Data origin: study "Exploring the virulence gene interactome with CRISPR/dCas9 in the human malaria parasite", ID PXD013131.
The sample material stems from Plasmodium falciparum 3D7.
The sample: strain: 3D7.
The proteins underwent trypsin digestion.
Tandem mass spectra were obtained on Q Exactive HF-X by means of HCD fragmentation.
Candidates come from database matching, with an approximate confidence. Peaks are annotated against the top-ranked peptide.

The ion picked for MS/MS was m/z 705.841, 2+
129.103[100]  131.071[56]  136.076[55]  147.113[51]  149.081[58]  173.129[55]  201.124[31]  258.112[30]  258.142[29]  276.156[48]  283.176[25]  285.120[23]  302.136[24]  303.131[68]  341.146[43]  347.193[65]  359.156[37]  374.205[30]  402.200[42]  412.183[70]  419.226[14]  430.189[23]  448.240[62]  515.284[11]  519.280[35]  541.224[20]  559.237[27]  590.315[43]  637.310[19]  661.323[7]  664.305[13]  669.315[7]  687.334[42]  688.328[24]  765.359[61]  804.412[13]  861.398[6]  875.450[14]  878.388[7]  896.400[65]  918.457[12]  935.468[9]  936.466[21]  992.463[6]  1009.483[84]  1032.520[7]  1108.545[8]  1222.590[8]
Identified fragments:
mz,ion
129.103,y1-H2O
147.113,y1
285.120,b3-H2O
303.131,b3
374.205,a4
402.200,b4
419.226,y4
515.284,b5
664.305,y6
765.359,y7
878.388,y8-H2O
896.400,y8
992.463,b9
1009.483,y9
1108.545,y10
1222.590,y11
First choice: STNVLMTNMNASK (99%)
Modifications: none
Molecular formula: C56H99N17O21S2
Explained intensity: 37%
Cleavages seen: 8 of 12
Protein match: T-complex protein 1 subunit zeta (PF3D7_0608700, C6KST5)
Protein positions: 15-27
Protein's organism: Plasmodium falciparum
Measured neutral mass: 1409.667 Da
Order not fixed by the main ion series: S1-T2, N8-M9, N10-S12